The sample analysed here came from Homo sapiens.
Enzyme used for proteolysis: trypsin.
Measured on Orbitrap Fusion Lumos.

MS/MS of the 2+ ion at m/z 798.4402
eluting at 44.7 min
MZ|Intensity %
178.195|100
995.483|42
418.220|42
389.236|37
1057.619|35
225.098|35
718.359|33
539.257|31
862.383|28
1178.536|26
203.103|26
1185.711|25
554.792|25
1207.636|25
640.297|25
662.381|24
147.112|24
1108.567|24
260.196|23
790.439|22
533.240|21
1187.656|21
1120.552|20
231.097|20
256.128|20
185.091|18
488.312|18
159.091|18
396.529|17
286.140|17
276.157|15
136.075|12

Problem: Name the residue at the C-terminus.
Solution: K (lysine).

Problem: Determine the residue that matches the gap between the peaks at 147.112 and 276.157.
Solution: With a residue mass of 129.043, glutamate (E) matches the gap of 129.045.

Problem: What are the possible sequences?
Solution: SVSHQTVQQLVLEK
Confidence in the match: very strong
Runners-up: nothing close

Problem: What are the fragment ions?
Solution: y1 = 147.112, y2 = 276.157, y3 = 389.236, y4 = 488.312, y9 = 1057.619, b5 = 539.257, b6 = 640.297, b9 = 995.483, b10 = 1108.567, b10++ = 554.792, b11 = 1207.636, b3-H2O = 256.128